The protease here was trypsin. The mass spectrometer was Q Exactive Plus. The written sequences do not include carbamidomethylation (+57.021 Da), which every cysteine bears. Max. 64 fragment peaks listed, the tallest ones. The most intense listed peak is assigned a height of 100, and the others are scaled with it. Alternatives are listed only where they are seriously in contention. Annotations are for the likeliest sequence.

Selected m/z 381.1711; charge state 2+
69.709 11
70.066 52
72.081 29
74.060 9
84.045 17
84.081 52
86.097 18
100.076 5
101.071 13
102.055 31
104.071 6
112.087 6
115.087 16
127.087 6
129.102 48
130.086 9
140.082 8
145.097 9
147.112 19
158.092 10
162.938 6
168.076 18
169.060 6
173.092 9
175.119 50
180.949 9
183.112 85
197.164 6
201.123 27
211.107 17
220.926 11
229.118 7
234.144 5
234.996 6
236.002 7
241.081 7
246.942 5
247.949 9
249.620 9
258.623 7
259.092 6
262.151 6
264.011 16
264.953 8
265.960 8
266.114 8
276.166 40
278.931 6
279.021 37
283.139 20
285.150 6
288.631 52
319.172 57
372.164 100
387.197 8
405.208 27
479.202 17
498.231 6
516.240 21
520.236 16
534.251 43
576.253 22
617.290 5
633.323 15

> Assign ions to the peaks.
- y1, 175.12
- y2, 262.15
- y3, 319.17
- y4, 479.20
- y5, 576.25
- y5++, 288.63
- b3, 283.14
- b2-H2O, 168.08
- b2-NH3, 169.06
- b3-NH3, 266.11
- a1, 101.07
- a2, 158.09
- parent-H2O++, 372.16
- imm. P, 70.07
- imm. Q-NH3, 84.05
- imm. R-NH3, 112.09

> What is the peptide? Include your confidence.
QGPCGSR
Match probability: 95%

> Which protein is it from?
Agrin (Agrn, A2ASQ1, Mus musculus), residues 134 to 140.

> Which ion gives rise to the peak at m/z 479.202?
m/z 479.202: y4, the last 4 residues (CGSR), charge 1+.

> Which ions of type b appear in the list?
b3.

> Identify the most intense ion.
At m/z 372.164: parent-H2O++, corresponding to the whole peptide after loss of water.